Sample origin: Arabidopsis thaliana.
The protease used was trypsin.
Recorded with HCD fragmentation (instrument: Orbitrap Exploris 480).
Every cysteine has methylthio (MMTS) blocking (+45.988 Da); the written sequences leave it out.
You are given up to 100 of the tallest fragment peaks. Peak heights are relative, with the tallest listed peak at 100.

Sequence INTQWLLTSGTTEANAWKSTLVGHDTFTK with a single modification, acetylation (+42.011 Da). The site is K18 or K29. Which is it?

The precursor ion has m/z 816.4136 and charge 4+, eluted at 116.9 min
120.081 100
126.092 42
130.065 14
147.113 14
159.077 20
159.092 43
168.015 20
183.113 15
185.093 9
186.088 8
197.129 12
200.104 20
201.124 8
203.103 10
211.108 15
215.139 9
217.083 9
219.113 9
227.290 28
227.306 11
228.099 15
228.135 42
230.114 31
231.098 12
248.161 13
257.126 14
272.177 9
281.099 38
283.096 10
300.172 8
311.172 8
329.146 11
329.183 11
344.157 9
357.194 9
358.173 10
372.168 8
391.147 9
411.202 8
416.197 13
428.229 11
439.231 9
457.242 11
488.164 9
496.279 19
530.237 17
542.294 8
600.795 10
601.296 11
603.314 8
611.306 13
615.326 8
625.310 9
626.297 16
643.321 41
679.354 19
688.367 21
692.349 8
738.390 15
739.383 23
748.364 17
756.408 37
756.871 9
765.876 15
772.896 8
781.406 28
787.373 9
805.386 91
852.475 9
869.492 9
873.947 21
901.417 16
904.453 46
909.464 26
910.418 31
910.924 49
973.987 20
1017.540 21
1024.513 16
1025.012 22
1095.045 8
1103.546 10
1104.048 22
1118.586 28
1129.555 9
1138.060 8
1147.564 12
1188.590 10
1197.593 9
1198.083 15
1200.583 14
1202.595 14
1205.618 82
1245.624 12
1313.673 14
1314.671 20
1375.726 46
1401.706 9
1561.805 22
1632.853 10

The residue carrying it is K18: INTQWLLTSGTTEANAWK(+42.01)STLVGHDTFTK. Judged by y7 at 805.386, y8 at 904.453 and y11 at 1205.618, the fit is to K18 and not to K29.

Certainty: 90%
Fragment annotation:
- imm F, 120.081
- imm K(ac)-NH3, 126.092
- y1, 147.113
- GT internal, 159.077
- imm W, 159.092
- TT-H2O internal, 185.093
- AN internal, 186.088
- LT-H2O internal, 197.129
- TT internal, 203.103
- b2-NH3, 211.108
- LT internal, 215.139
- DT internal, 217.083
- b2, 228.135
- TQ internal, 230.114
- TE internal, 231.098
- y2, 248.161
- ANA internal, 257.126
- WL-CO internal, 272.177
- WL internal, 300.172
- b3-H2O, 311.172
- b3, 329.183
- NTQ internal, 344.157
- WK(+42.01) internal, 357.194
- NAW internal, 372.168
- TQW internal, 416.197
- QWL internal, 428.229
- b4-H2O, 439.231
- b4, 457.242
- y4, 496.279
- NTQW internal, 530.237
- y11++, 603.314
- y5, 611.306
- a5, 615.326
- b5-H2O, 625.310
- b5-NH3, 626.297
- b5, 643.321
- y12++, 688.367
- b6-H2O, 738.390
- b6-NH3, 739.383
- y6, 748.364
- b6, 756.408
- y13-NH3++, 772.896
- y13++, 781.406
- y7-H2O, 787.373
- y7, 805.386
- b7, 869.492
- y15++, 873.947
- y8, 904.453
- y16++, 909.464
- y17++, 973.987
- y9, 1017.540
- y18++, 1024.513
- y18++ M+1, 1025.012
- y20++, 1103.546
- y20++ M+1, 1104.048
- y10, 1118.586
- y21-H2O++, 1138.060
- y11-NH3, 1188.590
- y22++, 1197.593
- y11, 1205.618
- y23-NH3++, 1245.624
- y12, 1375.726
- y13, 1561.805
- y14, 1632.853